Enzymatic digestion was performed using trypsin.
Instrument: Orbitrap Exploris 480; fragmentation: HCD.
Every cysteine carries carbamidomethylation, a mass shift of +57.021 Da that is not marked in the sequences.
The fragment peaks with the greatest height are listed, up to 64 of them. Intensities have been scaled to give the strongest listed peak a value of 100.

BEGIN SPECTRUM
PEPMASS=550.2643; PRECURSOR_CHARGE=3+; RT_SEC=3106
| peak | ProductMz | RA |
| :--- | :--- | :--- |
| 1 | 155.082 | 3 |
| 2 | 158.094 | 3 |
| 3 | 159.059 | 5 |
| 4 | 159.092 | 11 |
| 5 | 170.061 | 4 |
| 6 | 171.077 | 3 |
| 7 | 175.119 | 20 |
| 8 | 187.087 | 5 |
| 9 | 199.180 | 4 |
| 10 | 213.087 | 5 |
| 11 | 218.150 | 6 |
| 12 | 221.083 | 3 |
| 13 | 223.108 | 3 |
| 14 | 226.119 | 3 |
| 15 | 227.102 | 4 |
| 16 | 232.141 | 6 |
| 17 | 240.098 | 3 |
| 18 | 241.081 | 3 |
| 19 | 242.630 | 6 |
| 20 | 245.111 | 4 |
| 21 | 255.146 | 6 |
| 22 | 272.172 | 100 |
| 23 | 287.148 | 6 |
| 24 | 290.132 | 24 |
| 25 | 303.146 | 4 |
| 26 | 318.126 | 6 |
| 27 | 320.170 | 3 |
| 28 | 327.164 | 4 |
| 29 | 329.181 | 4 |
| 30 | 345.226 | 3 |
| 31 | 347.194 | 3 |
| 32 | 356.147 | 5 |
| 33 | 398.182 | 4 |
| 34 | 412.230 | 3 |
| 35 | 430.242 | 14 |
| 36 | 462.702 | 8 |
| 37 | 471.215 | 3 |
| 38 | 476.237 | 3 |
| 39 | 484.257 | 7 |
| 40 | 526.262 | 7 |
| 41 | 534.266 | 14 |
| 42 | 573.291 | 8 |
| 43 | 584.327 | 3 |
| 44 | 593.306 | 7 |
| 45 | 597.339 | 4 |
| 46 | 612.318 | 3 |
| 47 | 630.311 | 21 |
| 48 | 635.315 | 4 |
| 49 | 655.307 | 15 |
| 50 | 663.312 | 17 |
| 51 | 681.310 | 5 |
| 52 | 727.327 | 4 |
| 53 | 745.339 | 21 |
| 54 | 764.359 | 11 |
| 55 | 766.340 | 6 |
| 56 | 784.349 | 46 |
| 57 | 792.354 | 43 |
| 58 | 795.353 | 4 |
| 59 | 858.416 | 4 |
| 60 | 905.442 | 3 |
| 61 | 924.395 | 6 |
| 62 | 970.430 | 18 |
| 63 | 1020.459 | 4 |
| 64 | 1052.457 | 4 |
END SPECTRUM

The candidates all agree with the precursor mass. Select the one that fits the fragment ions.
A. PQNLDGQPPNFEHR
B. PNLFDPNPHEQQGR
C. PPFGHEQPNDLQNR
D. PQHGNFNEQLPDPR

D: PQHGNFNEQLPDPR.

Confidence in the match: very strong, 99%
Labelled peaks:
- 158.094: y1-NH3
- 175.119: y1
- 226.119: b2
- 242.630: y4++
- 255.146: y2-NH3
- 272.172: y2
- 398.182: b7++
- 462.702: b8++
- 484.257: y4
- 597.339: y5
- 681.310: b6
- 795.353: b7
- 924.395: b8
- 1052.457: b9